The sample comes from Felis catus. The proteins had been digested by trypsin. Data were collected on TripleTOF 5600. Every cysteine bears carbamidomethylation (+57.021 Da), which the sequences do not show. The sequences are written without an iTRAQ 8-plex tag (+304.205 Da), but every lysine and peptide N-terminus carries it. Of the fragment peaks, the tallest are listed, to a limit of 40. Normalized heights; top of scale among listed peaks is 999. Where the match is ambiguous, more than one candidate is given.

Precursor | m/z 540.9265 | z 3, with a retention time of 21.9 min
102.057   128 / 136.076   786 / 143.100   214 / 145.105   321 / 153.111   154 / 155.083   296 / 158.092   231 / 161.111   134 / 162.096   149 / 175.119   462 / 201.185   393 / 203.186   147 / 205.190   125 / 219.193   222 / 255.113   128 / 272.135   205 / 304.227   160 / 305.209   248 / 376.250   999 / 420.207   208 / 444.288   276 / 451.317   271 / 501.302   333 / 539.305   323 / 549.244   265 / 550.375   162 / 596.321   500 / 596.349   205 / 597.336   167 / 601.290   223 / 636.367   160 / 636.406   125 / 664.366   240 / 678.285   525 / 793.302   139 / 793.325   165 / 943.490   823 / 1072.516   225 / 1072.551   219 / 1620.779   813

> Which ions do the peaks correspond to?
175.119: y1 +R
420.207: y3 +MN
549.244: y4 +E
678.285: y5 +E
793.325: y6 +D
943.490: b5
1072.551: b6 +E
601.290: b7^2 +E
158.092: y1-NH3
272.135: y2-NH3
501.302: b2-NH3
664.366: b3-NH3
1620.779: precursor
136.076: imm Y

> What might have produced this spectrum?
RGYFDEEMNR (firm)

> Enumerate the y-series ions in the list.
y1, y3, y4, y5 and y6.

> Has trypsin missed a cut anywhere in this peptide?
1; cleavage was missed after R1.